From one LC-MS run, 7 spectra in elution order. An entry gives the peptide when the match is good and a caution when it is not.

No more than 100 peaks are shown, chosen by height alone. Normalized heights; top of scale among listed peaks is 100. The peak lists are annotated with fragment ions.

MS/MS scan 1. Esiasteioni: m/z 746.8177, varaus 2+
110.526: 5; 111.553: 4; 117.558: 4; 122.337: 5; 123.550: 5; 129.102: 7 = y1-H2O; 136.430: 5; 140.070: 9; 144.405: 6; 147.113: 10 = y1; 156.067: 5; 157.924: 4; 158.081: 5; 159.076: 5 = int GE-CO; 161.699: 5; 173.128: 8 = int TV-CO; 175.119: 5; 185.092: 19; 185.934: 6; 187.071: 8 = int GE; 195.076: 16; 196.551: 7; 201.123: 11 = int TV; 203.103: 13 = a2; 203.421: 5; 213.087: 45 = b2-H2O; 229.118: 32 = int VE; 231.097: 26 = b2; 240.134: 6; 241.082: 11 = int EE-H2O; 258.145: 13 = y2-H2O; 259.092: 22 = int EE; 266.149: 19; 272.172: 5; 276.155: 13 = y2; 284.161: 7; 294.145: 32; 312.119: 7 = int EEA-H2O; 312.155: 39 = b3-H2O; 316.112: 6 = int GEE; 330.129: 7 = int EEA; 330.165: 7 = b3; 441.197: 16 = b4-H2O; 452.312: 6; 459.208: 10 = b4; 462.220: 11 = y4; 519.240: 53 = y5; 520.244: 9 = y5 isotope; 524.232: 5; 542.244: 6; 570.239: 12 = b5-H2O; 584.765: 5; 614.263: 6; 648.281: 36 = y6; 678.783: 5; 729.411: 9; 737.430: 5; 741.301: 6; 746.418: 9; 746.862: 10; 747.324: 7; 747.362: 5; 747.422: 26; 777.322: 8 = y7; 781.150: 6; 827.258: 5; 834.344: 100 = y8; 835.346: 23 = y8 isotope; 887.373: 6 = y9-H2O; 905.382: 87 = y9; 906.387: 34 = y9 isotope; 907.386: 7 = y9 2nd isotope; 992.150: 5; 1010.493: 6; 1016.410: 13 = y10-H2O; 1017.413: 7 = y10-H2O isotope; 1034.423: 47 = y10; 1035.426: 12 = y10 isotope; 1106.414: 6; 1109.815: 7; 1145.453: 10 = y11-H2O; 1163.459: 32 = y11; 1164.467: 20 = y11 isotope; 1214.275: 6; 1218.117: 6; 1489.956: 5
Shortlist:
- ETVEEAGEEGGEEK (confidence 0.99)
PTMs: none
Chemical formula: C59H93N15O30
Monoisotopic mass: 1491.6213 Da
Mass error: -0.3 ppm
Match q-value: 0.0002
Source protein: Caveolae associated protein 1b (CAVIN1, A0A671V3P7)
Neutral mass: 1491.621 Da

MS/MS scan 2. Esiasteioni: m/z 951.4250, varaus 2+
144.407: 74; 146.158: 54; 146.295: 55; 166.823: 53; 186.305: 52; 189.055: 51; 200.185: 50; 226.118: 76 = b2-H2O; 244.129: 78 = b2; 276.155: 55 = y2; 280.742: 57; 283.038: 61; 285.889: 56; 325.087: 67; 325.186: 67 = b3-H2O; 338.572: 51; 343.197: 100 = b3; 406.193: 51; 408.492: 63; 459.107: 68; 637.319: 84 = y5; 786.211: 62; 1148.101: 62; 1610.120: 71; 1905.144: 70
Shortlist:
- DKVDEFSGSNADTLM[Oxidation]EK (confidence 0.90)
PTMs: oxidation on M15
Chemical formula: C78H124N20O33S
Monoisotopic mass: 1900.8360 Da
Mass error: -0.3 ppm
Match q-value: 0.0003
Source protein: Thioredoxin (txnb, A0A671UH17)
Neutral mass: 1900.835 Da

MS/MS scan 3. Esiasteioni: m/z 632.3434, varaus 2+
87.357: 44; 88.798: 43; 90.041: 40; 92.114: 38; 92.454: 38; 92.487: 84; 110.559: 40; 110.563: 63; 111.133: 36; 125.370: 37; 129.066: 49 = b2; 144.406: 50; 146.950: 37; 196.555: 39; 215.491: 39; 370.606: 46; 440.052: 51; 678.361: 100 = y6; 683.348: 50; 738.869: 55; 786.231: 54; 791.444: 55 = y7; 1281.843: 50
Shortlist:
- GAGTSVLTTLTDK (confidence 0.90)
PTMs: none
Chemical formula: C53H94N14O21
Monoisotopic mass: 1262.6718 Da
Mass error: +0.4 ppm
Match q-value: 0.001
Source protein: Tetraspanin (CD81, A0A671U7Q3)
Neutral mass: 1262.672 Da

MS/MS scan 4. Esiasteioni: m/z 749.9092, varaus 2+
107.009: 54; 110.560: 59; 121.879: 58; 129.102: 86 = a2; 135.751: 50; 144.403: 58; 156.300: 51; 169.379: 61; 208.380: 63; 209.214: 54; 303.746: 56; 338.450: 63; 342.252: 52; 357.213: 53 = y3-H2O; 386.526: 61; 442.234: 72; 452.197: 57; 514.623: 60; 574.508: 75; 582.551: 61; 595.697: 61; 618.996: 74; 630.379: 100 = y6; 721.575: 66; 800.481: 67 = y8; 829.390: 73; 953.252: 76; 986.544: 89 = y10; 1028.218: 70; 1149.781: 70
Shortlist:
- VGVEQGEGLGVVDLK (confidence 0.60)
- anything else (confidence 0.40)
Neutral mass: 1497.804 Da

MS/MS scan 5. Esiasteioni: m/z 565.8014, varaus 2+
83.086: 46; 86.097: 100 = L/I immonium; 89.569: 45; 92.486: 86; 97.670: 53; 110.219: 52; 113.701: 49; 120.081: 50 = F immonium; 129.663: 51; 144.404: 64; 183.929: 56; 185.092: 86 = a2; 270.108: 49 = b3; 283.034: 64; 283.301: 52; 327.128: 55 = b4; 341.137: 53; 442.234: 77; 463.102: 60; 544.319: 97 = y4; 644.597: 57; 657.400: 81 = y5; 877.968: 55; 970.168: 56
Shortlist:
- DPGGFLQQLR (confidence 0.90)
PTMs: none
Chemical formula: C50H79N15O15
Monoisotopic mass: 1129.5880 Da
Mass error: +0.2 ppm
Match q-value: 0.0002
Source protein: Prohibitin (PHB2, A0A671UQP8)
Neutral mass: 1129.588 Da

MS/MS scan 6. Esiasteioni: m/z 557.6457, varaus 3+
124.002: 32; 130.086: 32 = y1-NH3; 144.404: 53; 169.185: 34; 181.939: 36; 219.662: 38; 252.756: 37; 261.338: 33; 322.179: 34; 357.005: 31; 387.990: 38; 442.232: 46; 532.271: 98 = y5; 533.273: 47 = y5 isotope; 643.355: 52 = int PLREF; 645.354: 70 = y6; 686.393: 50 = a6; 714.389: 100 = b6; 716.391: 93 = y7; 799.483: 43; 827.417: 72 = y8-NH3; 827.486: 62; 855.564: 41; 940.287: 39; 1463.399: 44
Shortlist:
- APLREFIQALAQGEK (confidence 0.90)
PTMs: none
Chemical formula: C75H123N21O22
Monoisotopic mass: 1669.9152 Da
Mass error: +0.1 ppm
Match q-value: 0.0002
Source protein: Serine hydroxymethyltransferase (SHMT1, A0A671WIA5)
Neutral mass: 1669.915 Da

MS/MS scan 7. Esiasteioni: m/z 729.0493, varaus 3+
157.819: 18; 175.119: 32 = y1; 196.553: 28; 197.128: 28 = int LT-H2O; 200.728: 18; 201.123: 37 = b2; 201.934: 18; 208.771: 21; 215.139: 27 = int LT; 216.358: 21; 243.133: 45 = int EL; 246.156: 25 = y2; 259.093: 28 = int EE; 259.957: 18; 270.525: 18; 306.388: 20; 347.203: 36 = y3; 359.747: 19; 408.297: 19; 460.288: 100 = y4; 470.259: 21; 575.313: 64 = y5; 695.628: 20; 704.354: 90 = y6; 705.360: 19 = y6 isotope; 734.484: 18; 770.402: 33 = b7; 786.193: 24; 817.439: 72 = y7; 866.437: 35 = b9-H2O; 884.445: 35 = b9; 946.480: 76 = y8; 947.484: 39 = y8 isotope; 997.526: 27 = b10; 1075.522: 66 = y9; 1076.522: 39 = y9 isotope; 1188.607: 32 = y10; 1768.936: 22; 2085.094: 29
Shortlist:
- LSQQAELGGILEEIEDLTAR (confidence 0.99)
PTMs: none
Chemical formula: C93H157N25O35
Monoisotopic mass: 2184.1274 Da
Mass error: -0.6 ppm
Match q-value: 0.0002
Source protein: Dolichyl-diphosphooligosaccharide--protein glycosyltransferase subunit 2 (RPN2, A0A671Z421)
Neutral mass: 2184.126 Da

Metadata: The specimen is from Sparus aurata. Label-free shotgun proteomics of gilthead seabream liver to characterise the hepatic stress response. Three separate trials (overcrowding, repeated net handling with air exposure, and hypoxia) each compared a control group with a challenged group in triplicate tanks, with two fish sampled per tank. Protease: trypsin. Mass spectrometer used: Q Exactive.